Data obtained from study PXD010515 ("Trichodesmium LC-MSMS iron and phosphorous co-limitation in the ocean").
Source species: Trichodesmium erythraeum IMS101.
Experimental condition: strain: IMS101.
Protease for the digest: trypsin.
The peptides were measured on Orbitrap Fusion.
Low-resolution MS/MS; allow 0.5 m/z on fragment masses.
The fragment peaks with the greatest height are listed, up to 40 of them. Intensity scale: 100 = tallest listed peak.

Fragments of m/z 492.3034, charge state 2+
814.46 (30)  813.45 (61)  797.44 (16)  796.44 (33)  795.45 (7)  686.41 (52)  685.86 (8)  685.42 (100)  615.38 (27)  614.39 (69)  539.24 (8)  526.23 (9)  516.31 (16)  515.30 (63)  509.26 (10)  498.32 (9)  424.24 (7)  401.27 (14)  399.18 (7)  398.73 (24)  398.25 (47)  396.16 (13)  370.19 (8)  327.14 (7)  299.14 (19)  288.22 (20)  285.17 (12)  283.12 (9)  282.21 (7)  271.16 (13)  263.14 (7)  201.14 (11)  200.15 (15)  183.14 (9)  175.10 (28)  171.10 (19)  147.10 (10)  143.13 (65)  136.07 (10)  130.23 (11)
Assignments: 175.10 (y1 +R), 288.22 (y2 +L), 401.27 (y3 +I), 515.30 (y4 +N), 614.39 (y5 +V), 685.42 (y6 +A), 813.45 (y7 +Q), 171.10 (b2 +GL), 299.14 (b3 +Q), 370.19 (b4 +A), 498.32 (y4-NH3), 795.45 (y7-H2O), 796.44 (y7-NH3), 282.21 (b3-NH3), 143.13 (a2), 271.16 (a3 or y2-NH3), 516.31 (y4 isotope), 615.38 (y5 isotope), 797.44 (y7-NH3 isotope), 814.46 (y7 isotope)
ID: GLQAVNILR
Match confidence: confident
Precursor error: -0.1 ppm; Backbone bonds with an ion: 7 of 8; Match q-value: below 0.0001; Observed mass: 982.592 Da; Residues the ladder does not order: G1-L2